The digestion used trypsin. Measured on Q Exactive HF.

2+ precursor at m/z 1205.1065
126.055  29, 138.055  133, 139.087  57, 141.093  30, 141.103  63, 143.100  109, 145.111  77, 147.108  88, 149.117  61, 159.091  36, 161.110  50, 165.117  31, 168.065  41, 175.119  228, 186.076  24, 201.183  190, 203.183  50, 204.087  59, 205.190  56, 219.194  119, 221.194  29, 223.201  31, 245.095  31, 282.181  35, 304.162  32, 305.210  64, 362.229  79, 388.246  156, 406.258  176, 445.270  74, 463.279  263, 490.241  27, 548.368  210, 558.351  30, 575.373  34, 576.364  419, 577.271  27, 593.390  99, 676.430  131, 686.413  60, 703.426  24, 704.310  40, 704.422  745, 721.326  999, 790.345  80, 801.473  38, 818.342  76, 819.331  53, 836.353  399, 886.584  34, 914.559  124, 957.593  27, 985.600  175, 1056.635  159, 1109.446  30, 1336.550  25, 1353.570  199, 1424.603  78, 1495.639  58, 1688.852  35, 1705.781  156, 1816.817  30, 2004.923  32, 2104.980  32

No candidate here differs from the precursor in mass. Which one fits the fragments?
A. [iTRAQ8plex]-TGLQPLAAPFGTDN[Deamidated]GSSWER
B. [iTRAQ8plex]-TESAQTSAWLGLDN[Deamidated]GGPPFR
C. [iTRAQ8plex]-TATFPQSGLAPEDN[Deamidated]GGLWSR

Best fit: A
b and y ions that find a matching peak: 20 for A, 2 for B and 2 for C.

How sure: high
Assigned peaks: 159.09 -> imm. W | 175.12 -> y1 | 282.18 -> PLA internal | 304.16 -> y2 | 305.21 -> whole tag | 406.26 -> b1 | 445.27 -> b2-H2O | 463.28 -> b2 | 490.24 -> y3 | 548.37 -> a3 | 558.35 -> b3-H2O | 576.36 -> b3 | 577.27 -> y4 | 676.43 -> a4 | 686.41 -> b4-H2O | 704.42 -> b4 | 721.33 -> y6 | 801.47 -> b5 | 818.34 -> y7-H2O | 819.33 -> y7-NH3 | 836.35 -> y7 | 914.56 -> b6 | 985.60 -> b7 | 1056.64 -> b8 | 1109.45 -> y10 | 1336.55 -> y12-NH3 | 1353.57 -> y12 | 1424.60 -> y13 | 1495.64 -> y14 | 1688.85 -> b14 | 1705.78 -> y16 | 1816.82 -> y17-NH3